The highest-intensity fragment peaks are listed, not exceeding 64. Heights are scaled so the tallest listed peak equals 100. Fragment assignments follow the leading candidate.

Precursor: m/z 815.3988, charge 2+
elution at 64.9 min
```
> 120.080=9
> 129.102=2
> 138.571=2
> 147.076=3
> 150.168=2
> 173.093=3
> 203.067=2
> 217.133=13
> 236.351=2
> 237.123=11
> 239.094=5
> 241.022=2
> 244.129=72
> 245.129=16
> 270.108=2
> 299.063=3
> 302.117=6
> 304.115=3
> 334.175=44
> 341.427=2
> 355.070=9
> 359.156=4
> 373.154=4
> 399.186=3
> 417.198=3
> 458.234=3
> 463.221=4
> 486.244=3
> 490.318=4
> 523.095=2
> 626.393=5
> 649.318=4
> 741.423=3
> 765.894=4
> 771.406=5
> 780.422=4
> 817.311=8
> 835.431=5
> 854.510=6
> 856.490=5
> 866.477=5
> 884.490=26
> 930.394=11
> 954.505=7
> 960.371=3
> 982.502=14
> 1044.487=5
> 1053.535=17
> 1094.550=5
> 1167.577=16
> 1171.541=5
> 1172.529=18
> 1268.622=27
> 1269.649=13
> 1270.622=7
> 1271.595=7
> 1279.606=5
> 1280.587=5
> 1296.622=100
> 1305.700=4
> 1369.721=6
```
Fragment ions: {"1296.62": "b(11)", "334.18": "y(3)", "1268.62": "a(11)", "1053.54": "b(9)", "1167.58": "b(10)", "982.50": "b(8)", "237.12": "y(2)", "120.08": "immonium F", "954.51": "a(8)", "835.43": "b(7)", "1279.61": "b(11)-NH3", "463.22": "y(4)", "399.19": "b(4)-H2O", "417.20": "b(4)", "304.12": "b(3)", "203.07": "b(2)"}
Hits: {"SDTLVRYFANEPFA": "firm"}
Modifications: none
Theoretical neutral mass: 1628.7835 Da
Intensity explained: 45%
Bond coverage: 9 of 13
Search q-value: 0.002

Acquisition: Taxon: Homo sapiens. Conditions of this sample: strain: C1R.B*07:02; material: B-lymphoblastoid cells; genotype: transfected with HLA-B*07:02; treatment: uninfected; extract: HLA class I peptides immunopurified with W6/32 antibody; fraction: pool 1. The spectra come from peptides that were not subjected to protease digestion. Instrument: Q Exactive.